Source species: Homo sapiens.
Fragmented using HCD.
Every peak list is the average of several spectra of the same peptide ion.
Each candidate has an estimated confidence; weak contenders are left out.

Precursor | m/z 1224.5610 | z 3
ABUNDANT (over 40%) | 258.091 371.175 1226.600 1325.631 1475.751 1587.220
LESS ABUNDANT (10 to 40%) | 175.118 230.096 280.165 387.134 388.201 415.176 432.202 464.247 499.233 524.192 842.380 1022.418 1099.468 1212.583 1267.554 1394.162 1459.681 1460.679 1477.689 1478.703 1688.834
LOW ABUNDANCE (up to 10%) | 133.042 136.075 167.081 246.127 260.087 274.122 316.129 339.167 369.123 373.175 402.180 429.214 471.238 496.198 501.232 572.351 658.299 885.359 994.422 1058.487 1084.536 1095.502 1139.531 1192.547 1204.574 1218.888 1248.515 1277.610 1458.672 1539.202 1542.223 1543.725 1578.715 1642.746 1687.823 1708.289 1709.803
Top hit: PC(+57.02)LQPC(+57.02)EHPEPC(+57.02)PRPEPIPLPAPC(+57.02)PSPEPC(+57.02)R
Reliability: 99%
Formula: C157H243N45O47S5
Theoretical neutral mass: 3670.6612 Da
Bonds covered: 15 of 30
Organism: Homo sapiens
Identified fragments: {"imm(C(cam))": 133.04, "y1": 175.12, "a2": 230.10, "int. C(+57.02)L-CO": 246.13, "b2": 258.09, "int. C(+57.02)L": 274.12, "int. PC(+57.02)E-H2O": 369.12, "b3": 371.18, "int. PC(+57.02)E": 387.13, "int. C(+57.02)LQ": 402.18, "y3-NH3": 415.18, "y3": 432.20, "a4": 471.24, "b4": 499.23, "int. PC(+57.02)EH": 524.19, "y5": 658.30, "y7": 842.38, "b7": 885.36, "a8": 994.42, "b8": 1022.42, "y9": 1099.47, "y21(2+)": 1212.58, "precursor-NH3(3+)": 1218.89, "b10": 1248.52, "y11": 1267.55, "y23(2+)": 1325.63, "y24(2+)": 1394.16, "y25(2+)": 1458.67, "y13-H2O": 1459.68, "y13-NH3": 1460.68, "y13": 1477.69, "y27-NH3(2+)": 1578.72, "y27(2+)": 1587.22, "y28-NH3(2+)": 1642.75, "y15": 1687.82, "y15 M+1": 1688.83}